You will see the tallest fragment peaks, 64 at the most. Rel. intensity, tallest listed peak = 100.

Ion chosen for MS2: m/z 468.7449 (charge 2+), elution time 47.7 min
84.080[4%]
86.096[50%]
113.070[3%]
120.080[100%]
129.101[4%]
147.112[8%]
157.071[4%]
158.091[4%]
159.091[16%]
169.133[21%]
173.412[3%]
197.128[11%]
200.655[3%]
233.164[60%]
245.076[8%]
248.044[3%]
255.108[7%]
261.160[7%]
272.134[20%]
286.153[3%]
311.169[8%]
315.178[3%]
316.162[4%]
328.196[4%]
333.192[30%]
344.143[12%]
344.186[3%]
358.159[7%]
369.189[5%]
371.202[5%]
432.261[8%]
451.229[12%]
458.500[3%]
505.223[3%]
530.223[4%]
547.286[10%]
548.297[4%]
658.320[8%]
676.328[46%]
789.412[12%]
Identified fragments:
ion	m/z
immonium K-NH3	84.080
immonium L/I	86.096
immonium F	120.080
y1-H2O	129.101
y1	147.112
immonium W	159.091
a2	233.164
int. ED	245.076
b2	261.160
int. VW	286.153
y2-H2O	315.178
y2-NH3	316.162
y2	333.192
int. EDV	344.143
int. IED	358.159
y3	432.261
b4	505.223
int. EDVW	530.223
y4	547.286
y5-H2O	658.320
y5	676.328
y6	789.412
Proposed sequence: FIEDVWK
Conf.: confident, 99%
Modified residues: none
Formula: C46H65N9O12
Theoretical neutral mass: 935.4753 Da
Error: -0.0 ppm
Intensity explained: 77%
Stretches of unproven order: none

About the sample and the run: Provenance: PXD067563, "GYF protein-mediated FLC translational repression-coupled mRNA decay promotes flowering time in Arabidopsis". Organism(s): Arabidopsis thaliana. The sample: material: seedlings; time: 1 week old; genotype: wild type; treatment: GFP-Trap pull-down; extract: GFP-Trap immunoprecipitate, on-bead digest. Proteins were digested with trypsin. Tandem mass spectra were obtained on Orbitrap Eclipse by means of HCD fragmentation.